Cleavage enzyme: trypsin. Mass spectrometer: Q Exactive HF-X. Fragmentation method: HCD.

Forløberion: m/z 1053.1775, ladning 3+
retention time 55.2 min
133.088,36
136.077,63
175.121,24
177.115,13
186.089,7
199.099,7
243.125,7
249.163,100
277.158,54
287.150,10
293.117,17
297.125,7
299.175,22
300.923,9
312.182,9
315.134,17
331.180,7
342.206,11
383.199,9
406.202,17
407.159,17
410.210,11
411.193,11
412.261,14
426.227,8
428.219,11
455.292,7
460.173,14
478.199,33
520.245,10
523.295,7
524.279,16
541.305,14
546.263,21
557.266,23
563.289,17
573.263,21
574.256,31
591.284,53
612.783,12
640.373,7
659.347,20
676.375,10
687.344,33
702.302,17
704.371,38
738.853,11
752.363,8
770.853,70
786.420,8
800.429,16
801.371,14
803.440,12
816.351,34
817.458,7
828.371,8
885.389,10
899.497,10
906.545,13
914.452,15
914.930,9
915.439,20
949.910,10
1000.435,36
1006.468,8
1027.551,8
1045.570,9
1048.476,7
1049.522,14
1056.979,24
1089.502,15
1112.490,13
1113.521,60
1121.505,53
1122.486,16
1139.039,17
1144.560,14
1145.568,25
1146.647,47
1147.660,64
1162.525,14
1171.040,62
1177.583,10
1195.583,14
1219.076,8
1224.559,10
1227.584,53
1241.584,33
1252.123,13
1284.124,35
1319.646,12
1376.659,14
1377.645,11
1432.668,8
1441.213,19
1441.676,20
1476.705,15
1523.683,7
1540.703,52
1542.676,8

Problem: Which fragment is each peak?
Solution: 175.121: y1 +R; 312.182: y2 +H; 426.227: y3 +N; 573.263: y4 +M(ox); 702.302: y5 +E; 816.351: y6 +N; 1113.521: y9 +PTV; 557.266: y9(2+); 1241.584: y10 +Q; 1540.703: y13 +PSD; 770.853: y13(2+); 828.371: y14(2+) +D; 885.389: y15(2+) +N; 949.910: y16(2+) +E; 1000.435: y17(2+) +T; 1056.979: y18(2+) +I; 1121.505: y19(2+) +E; 1171.040: y20(2+) +V; 1227.584: y21(2+) +L; 1284.124: y22(2+) +L; 1319.646: y23(2+) +A; 1376.659: y24(2+) +N; 277.158: b2 +IY; 406.202: b3 +E; 520.245: b4 +N; 591.284: b5 +A; 704.371: b6 +L; 817.458: b7 +L; 1045.570: b9 +VE; 1049.522: y9-CH4SO; 1177.583: y10-CH4SO; 1224.559: y10-NH3; 612.783: y10-NH3(2+); 1476.705: y13-CH4SO; 1523.683: y13-NH3; 738.853: y13-CH4SO(2+); 1048.476: y18-NH3(2+); 1089.502: y19-CH4SO(2+); 1112.490: y19-H2O(2+); 1139.039: y20-CH4SO(2+); 1162.525: y20-NH3(2+); 1195.583: y21-CH4SO(2+); 1219.076: y21-NH3(2+); 1252.123: y22-CH4SO(2+); 1432.668: y25-NH3(2+); 574.256: b5-NH3; 687.344: b6-NH3; 800.429: b7-NH3; 899.497: b8-NH3; 1027.551: b9-H2O; 249.163: a2; 563.289: a5; 676.375: a6; 186.089: internal NA; 293.117: internal YE; 297.125: internal ENA-H2O; 299.175: internal NAL; 315.134: internal ENA; 342.206: internal LVE; 407.159: internal YEN; 412.261: internal NALL; 428.219: internal ENAL; 455.292: internal LLVE; 460.173: internal TEND; 478.199: internal YENA; 136.077: immonium Y

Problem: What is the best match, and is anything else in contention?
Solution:
- IYENALLVEITENDPSDQPTVNEM(ox)NHR 0.99

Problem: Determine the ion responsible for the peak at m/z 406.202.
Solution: The peak at m/z 406.202 is the ion b3, which here means the first 3 residues (IYE), charge 1+.

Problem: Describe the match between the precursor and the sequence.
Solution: From the calculated m/z, 1053.1629, an error of +13.8 ppm follows.